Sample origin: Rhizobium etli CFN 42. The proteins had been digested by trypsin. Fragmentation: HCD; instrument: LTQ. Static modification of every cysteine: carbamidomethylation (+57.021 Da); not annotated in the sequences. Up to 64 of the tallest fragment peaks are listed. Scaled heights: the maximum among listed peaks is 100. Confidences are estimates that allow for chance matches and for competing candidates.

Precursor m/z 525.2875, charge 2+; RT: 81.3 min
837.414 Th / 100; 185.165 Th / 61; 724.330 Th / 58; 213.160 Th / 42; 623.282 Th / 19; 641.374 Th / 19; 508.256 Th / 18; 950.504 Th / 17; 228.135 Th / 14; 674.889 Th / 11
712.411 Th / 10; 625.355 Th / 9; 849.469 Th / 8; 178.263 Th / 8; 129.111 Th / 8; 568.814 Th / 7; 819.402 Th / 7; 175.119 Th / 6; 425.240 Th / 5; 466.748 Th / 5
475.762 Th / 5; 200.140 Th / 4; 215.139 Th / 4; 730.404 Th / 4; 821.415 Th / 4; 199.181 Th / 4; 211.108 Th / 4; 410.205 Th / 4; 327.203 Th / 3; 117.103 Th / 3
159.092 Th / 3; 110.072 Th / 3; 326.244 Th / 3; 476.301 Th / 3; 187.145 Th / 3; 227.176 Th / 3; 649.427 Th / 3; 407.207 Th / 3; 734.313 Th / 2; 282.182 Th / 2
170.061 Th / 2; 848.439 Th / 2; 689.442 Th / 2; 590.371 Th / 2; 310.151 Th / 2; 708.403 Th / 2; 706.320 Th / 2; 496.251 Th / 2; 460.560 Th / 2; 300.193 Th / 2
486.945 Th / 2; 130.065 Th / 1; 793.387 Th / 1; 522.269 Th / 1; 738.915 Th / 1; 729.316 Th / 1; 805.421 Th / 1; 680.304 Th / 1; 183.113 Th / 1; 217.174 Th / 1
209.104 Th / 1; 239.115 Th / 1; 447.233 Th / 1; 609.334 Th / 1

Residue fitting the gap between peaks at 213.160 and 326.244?
Observed difference: 113.084. Matching residue: leucine or isoleucine (L/I). Residue mass: 113.084.

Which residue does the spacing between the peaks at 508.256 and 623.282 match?
The match is aspartate (D): gap 115.026, residue mass 115.027.

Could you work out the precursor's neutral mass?
1048.560 Da = 2 × (m/z − 1.00728).

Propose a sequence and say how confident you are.
VLLTDTTMR, 99%

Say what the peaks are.
837.414 y7, 185.165 a2, 724.330 y6, 213.160 b2, 623.282 y5, 508.256 y4, 950.504 y8, 625.355 b6-18, 819.402 y7-18, 175.119 y1, 466.748 y8-18(2+), 215.139 LT internal, 199.181 LL-28 internal, 410.205 y7-18(2+), 326.244 b3, 187.145 LT-28 internal, 227.176 LL internal, 407.207 y3, 706.320 y6-18
Probable co-eluting peptide: VQVLSVTHAPQVAAR (3+), giving 228.135 b2, 327.203 b3, 641.374 y6, 712.411 y7, 849.469 y8